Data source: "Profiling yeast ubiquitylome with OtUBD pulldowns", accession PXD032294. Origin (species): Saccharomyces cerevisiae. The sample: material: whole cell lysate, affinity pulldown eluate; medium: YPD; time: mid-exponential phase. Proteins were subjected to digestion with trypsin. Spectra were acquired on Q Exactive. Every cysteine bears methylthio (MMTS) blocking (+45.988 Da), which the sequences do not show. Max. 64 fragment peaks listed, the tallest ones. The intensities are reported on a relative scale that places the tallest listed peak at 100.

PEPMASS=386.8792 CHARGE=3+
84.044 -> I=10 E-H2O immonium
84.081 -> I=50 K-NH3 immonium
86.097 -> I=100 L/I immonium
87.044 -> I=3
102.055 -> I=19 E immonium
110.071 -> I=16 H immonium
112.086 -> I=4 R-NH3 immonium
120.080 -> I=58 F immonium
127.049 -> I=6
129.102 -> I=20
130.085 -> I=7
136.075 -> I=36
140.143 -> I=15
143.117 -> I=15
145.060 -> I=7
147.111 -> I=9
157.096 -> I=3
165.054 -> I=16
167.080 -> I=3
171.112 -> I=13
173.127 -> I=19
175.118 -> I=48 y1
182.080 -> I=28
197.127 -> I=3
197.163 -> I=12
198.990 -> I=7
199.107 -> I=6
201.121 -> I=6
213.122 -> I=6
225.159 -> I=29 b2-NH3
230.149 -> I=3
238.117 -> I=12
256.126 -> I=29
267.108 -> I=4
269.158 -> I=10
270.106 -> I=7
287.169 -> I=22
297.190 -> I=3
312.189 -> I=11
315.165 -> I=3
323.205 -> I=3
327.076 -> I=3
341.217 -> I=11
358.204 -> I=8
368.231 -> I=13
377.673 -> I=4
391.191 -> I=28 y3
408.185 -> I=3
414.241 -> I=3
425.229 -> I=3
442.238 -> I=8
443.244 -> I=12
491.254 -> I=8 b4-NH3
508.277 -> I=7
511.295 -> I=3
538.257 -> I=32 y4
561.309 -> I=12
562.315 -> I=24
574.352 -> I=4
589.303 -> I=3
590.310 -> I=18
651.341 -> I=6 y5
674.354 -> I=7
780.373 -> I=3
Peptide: KLHEIFSER, 90%
Calculated monoisotopic mass: 1157.6193 Da | Explained intensity: 45% | From protein: Uncharacterized protein YGR266W (YGR266W, P53326) | Position in protein: 373-381